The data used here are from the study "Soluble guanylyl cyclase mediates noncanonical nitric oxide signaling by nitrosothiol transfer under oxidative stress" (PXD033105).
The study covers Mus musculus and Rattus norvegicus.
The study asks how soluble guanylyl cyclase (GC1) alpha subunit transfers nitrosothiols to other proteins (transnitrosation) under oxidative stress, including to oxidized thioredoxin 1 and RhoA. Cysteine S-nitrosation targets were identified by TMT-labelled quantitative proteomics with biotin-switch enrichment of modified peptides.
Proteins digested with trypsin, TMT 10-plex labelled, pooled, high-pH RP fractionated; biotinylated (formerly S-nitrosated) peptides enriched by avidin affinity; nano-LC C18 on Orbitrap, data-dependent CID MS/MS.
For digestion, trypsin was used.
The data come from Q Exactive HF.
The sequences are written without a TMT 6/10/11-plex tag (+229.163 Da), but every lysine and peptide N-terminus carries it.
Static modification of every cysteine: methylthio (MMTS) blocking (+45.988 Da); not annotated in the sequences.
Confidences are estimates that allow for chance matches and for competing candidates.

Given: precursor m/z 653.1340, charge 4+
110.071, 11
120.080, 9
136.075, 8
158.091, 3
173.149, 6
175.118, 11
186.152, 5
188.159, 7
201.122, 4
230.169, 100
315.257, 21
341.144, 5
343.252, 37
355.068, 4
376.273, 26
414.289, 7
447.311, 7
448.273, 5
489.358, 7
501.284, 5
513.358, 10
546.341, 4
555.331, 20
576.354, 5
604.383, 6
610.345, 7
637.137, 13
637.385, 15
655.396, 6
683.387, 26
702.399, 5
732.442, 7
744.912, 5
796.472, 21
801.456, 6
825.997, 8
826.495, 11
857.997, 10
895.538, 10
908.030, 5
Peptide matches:
  IPDQLVILDM[+15.9949]KHGVEAK (confidence 99%)
Modifications: oxidation on M10
Chemical formula: C109[13C]12H204N25[15N]3O32S
Monoisotopic mass: 2608.5231 Da
Precursor error: -6.2 ppm
Matched intensity: 76%
Identified fragments:
110.071 imm. H
230.169 intact tag
315.257 a1
341.144 int. PDQ
343.252 b1
376.273 y1
447.311 y2
555.331 b3
576.354 y3
637.137 parent-CH4SO(4+)
637.385 parent-CH4SO(4+) 13C
655.396 a4
683.387 b4
732.442 y5
744.912 y9(2+)
796.472 b5
801.456 y10(2+)
825.997 y11-CH4SO(2+)
826.495 y11-CH4SO(2+) 13C
857.997 y11(2+)
895.538 b6